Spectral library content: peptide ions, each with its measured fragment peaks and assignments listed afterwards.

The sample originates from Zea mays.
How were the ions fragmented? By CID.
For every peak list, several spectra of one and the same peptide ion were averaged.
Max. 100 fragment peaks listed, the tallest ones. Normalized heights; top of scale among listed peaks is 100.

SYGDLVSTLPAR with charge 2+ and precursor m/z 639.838
223.104 14 a2
251.098 6 b2
286.135 5 int GDL
308.117 6 b3
326.177 4 y3-17
336.113 6 int YGD
343.202 15 y3
405.134 5 b4-18
423.145 20 b4
456.284 10 y4
508.232 12 a5
518.216 10 b5-18
536.227 18 b5
557.332 22 y5
590.279 4
607.299 8 a6
617.284 8 b6-18
618.280 8
626.352 4 y6-18
630.825 5 prec-18^2
635.294 13 b6
641.661 6
644.363 100 y6
650.315 6
720.382 3
722.325 4 b7
743.430 68 y7
837.386 25
856.513 24 y8
859.482 8
918.440 3 b9-18
950.465 24
971.541 11 y9
1028.559 49 y10
Estimated probability: 99%

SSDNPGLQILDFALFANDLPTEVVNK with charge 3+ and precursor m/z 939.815
261.155 7 y2
360.220 13 y3
404.134 17 b4
459.282 13 y4
644.303 9
671.299 18 b7
679.824 24
680.326 31
719.342 19
730.386 11 y13^2
736.366 29
745.380 4
786.424 82 y7
790.383 13
799.347 13 b8
809.902 15
845.417 18
849.121 100
871.915 3
894.394 6
899.504 26 y8
912.427 12 b9
914.433 5
934.463 9
951.433 7
959.941 12
960.456 14
987.467 3
1002.547 6
1008.468 8 b10-17
1014.531 12 y9
1016.498 12
1025.515 8 b10
1026.506 5 b10+i
1049.516 5
1111.561 6 y10-17
1128.569 23 y10
1131.091 3
1182.583 3 y11-17
1199.608 12 y11
1225.152 9
1273.175 4
1273.697 9
1287.615 5 b12
1359.646 6
Estimated probability: 99%

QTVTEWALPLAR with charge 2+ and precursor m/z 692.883
395.190 19
416.250 18
430.224 16 b4
456.236 5
456.287 59 y4
524.233 26
541.253 16 b5-18
542.247 19 b5-17
544.307 32
559.268 10 b5
569.374 32 y5
601.286 9
610.355 8
610.378 9
615.346 17
640.408 65 y6
677.317 11
683.870 100 prec-18^2
688.007 7
728.321 27 b6-17
729.315 10 b6-17+i
729.392 49
745.339 11 b6
767.335 14
816.385 8 b7
823.383 37
826.482 86 y7
843.464 7
912.424 12 b8-17
930.461 5
941.550 9
955.522 40 y8
957.499 29
959.500 8
1007.504 26
1053.564 4
1056.574 44 y9
1156.653 11
Estimated probability: 99%

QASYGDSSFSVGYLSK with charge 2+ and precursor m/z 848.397
200.102 5 b2
223.104 4
271.101 2
283.137 5
287.129 12 b3
310.169 7
342.169 4
347.221 11 y3
348.231 5
368.224 8
396.216 8
405.170 9
414.226 9
432.178 11 b4-18
433.168 8 b4-17
439.210 8
450.189 6 b4
485.300 6
490.187 11 b5-17
509.194 8
510.291 8 y4
513.295 14
529.228 3
545.244 6
549.293 2 y5-18
552.292 9
553.288 5
567.306 46 y5
600.304 2
604.224 4 b6-18
605.215 17 b6-17
610.312 2
627.335 5
666.373 16 y6
680.342 3
681.354 4
692.242 17 b7-17
693.233 4
695.250 3
705.318 9 y13^2
709.273 7 b7
720.356 5
727.342 7
740.329 5 y14-17^2
743.253 10
748.842 13 y14^2
749.334 13 y14^2+i
753.401 30 y7
755.391 8
761.264 8
767.874 3
776.381 4
776.893 10
827.335 9
830.370 8
831.376 12
836.388 5
838.419 5
838.908 18
839.382 100 prec-18^2
842.387 8
850.846 3
854.457 9
900.473 13 y8
908.326 10
923.439 13
939.444 12
941.457 4
971.417 4
987.501 17 y9
992.512 4
1022.502 5
1067.512 12
1074.529 26 y10
1129.470 4 b11
1150.572 6
1181.548 28
1189.562 10 y11
1246.577 29 y12
1280.615 11
1352.658 6
1409.635 5 y13
1410.652 6 y13+i
1496.668 6 y14
Estimated probability: 99%

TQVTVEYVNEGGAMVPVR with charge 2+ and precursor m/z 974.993
230.109 21 b2
329.176 28 b3
371.233 100 y3
412.212 28 b4-18
430.223 32 b4
470.301 29 y4
501.294 8 a5
511.279 53 b5-18
529.290 28 b5
601.339 19 y5
640.320 19 b6-18
658.331 47 b6
672.376 12 y6
704.315 6
729.397 18 y7
786.418 50 y8
793.398 7 a7
803.382 22 b7-18
821.393 37 b7
860.428 9 y16^2
902.449 15 b8-18
915.459 24 y9
920.460 32 b8
965.975 11 prec-18^2
966.473 23 prec-17^2
1029.501 65 y10
1034.501 9 b9
1128.568 35 y11
1163.543 14 b10
1291.632 24 y12
1420.671 23 y13
1519.742 7 y14
1578.731 7 b15
1621.790 6
Estimated probability: 99%

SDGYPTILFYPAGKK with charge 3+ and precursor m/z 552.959
203.062 20 b2
311.239 20
500.317 57 y5
590.299 15
603.230 15 b6-18
617.858 20
617.866 40 y11^2
617.874 26
617.892 26
618.350 20
618.357 20
618.367 51
619.276 15
645.391 20
659.805 26
659.810 15
659.843 15
663.383 20 y6
663.398 45
689.377 15
810.457 100 y7
810.497 20
923.517 20
923.539 40 y8
923.553 26
924.504 15
1036.601 26 y9
1036.643 20
1036.654 20
Estimated probability: 99%